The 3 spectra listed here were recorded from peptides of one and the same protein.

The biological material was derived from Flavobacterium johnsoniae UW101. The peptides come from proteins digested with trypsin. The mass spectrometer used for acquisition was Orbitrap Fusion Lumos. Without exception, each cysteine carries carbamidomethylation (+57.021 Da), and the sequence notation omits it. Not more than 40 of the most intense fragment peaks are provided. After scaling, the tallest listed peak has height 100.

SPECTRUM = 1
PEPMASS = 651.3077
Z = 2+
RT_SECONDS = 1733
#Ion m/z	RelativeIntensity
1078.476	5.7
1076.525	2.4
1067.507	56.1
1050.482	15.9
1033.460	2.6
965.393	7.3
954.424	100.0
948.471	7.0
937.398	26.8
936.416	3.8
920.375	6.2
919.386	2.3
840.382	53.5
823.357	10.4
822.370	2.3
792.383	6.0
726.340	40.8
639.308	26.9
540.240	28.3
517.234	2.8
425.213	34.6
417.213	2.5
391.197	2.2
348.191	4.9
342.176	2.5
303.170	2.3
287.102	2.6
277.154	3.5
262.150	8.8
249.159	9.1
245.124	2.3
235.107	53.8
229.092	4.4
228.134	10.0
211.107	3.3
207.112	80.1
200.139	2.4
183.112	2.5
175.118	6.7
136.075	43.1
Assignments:
175.118 → y1
262.150 → y2
425.213 → y3
540.240 → y4
639.308 → y5
726.340 → y6
840.382 → y7
954.424 → y8
1067.507 → y9
235.107 → b2
348.191 → b3
245.124 → y2-17
822.370 → y7-18
823.357 → y7-17
936.416 → y8-18
937.398 → y8-17
1050.482 → y9-17
207.112 → a2
200.139 → int LN-28
228.134 → int LN
229.092 → int NN
249.159 → int YL-28
277.154 → int YL
342.176 → int LNN
391.197 → int YLN
136.075 → imm Y
Sequence: AYLNNSVDYSR
How sure: confident, 99%
Competing matches: none

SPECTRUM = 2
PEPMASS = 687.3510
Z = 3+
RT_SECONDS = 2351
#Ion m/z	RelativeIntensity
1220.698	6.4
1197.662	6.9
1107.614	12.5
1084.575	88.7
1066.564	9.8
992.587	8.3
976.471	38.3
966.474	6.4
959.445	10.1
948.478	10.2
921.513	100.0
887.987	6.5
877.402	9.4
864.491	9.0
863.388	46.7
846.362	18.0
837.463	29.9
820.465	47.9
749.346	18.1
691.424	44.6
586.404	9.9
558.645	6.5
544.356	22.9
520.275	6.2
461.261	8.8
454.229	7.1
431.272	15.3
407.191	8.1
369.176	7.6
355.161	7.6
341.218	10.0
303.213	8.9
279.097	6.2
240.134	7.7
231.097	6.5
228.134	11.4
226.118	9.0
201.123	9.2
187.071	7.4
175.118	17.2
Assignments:
175.118 → y1
303.213 → y2
431.272 → y3
544.356 → y4
691.424 → y5
820.465 → y6
921.513 → y7
461.261 → y7(2+)
1084.575 → y8
1197.662 → y9
966.474 → y15(2+)
407.191 → b3
520.275 → b4
749.346 → b6
863.388 → b7
976.471 → b8
1066.564 → y8-18
846.362 → b7-17
959.445 → b8-17
948.478 → a8
228.134 → int LN
231.097 → int TE
279.097 → int YD
Sequence: KYDLNDNIYTEFLQKR
How sure: confident, 99%
Competing matches: none

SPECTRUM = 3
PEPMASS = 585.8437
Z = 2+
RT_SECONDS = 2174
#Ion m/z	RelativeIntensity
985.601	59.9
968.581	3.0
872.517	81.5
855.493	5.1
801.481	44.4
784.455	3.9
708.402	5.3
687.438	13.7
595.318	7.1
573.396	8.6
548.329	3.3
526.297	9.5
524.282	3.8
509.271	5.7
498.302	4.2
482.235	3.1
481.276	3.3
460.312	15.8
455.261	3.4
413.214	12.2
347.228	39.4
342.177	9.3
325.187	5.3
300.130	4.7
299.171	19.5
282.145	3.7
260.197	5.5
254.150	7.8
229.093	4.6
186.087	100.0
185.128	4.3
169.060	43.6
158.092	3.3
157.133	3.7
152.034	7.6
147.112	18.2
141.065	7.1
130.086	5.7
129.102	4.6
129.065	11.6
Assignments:
147.112 → y1
260.197 → y2
347.228 → y3
460.312 → y4
573.396 → y5
687.438 → y6
801.481 → y7
872.517 → y8
985.601 → y9
186.087 → b2
299.171 → b3
129.102 → y1-18
130.086 → y1-17
784.455 → y7-17
855.493 → y8-17
968.581 → y9-17
548.329 → y10-18(2+)
169.060 → b2-17
282.145 → b3-17
158.092 → a2
157.133 → int LA-28
185.128 → int LA
229.093 → int NN
300.130 → int ANN
342.177 → int NNL
413.214 → int LANN
455.261 → int NNLI
Sequence: GQLANNLISIK
How sure: confident, 99%
Competing matches: none

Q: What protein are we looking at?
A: non-specific protein-tyrosine kinase (wzc, A5FN22).

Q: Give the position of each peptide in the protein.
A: GQLANNLISIK (139-149), AYLNNSVDYSR (354-364), KYDLNDNIYTEFLQKR (464-479).

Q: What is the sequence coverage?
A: The peptides cover 38 of the 815 residues, i.e. 5%.